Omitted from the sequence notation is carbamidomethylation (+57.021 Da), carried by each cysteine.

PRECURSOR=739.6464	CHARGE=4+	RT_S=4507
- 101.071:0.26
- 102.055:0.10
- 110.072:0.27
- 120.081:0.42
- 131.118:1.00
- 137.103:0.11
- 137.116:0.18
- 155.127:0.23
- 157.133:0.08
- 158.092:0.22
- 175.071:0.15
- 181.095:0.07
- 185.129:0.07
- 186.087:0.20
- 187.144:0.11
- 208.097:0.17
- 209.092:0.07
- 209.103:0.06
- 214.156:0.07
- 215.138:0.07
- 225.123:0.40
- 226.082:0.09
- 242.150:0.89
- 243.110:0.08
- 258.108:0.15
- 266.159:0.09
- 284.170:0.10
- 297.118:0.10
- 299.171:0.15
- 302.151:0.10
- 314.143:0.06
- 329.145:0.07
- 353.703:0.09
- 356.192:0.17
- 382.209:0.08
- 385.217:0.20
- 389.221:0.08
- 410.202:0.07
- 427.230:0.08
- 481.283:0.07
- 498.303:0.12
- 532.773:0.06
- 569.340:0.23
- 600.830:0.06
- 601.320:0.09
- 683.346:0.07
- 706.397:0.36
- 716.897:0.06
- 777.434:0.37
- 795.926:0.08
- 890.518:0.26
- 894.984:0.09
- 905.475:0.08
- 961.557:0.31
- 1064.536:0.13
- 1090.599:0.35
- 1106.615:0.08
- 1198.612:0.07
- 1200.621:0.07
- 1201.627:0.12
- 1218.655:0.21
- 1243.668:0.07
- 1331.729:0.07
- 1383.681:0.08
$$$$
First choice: LQNALNEQR(+10.01)VEFATLQEALAHALTEK(+8.01) 0.99
Precursor mass error: -0.5 ppm; Matched intensity: 74%; Cleavages seen: 16 of 25; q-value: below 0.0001; Source protein: Nuclear mitotic apparatus protein 1 (NUMA1, Q14980); Position in protein: 1034-1059; Organism: Homo sapiens; Order not shown by the fragments: L1-Q2, L5-A13
Annotated peaks:
155.127 → y1
284.170 → y2
385.217 → y3
498.303 → y4
569.340 → y5
706.397 → y6
353.703 → y6(2+)
777.434 → y7
389.221 → y7(2+)
890.518 → y8
961.557 → y9
481.283 → y9(2+)
1090.599 → y10
1218.655 → y11
1331.729 → y12
716.897 → y13(2+)
905.475 → y24(3+)
242.150 → b2
356.192 → b3
427.230 → b4
137.116 → y1-18
266.159 → y2-18
1201.627 → y11-17
600.830 → y11-18(2+)
601.320 → y11-17(2+)
225.123 → b2-17
410.202 → b4-17
214.156 → a2
157.133 → internal AL-28
158.092 → internal NA-28
185.129 → internal AL
186.087 → internal NA
187.144 → internal TL-28
209.103 → internal AH
215.138 → internal TL
243.110 → internal QN
258.108 → internal EQ
299.171 → internal NAL
314.143 → internal QNA
329.145 → internal QEA
101.071 → imm(Q)
102.055 → imm(E)
110.072 → imm(H)
120.081 → imm(F)

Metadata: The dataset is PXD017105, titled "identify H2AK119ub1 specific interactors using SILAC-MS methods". Organism(s): Homo sapiens. SILAC-labelled 293T nuclear extract; pull-down with biotinylated H2A or H2AK119ub1 mononucleosomes on streptavidin beads; light and heavy eluates combined, in-gel digested; nano-LC-MS/MS on Easy nLC 1000 with Q Exactive. Sample conditions: strain: HEK293T; material: nuclear extract pull-down; extract: mononucleosome pull-down, in-gel digest; bait: H2AK119ub1 mononucleosome and unmodified H2A mononucleosome mixed. Protease used: trypsin. The mass spectrometer used was Q Exactive, with HCD as the fragmentation method.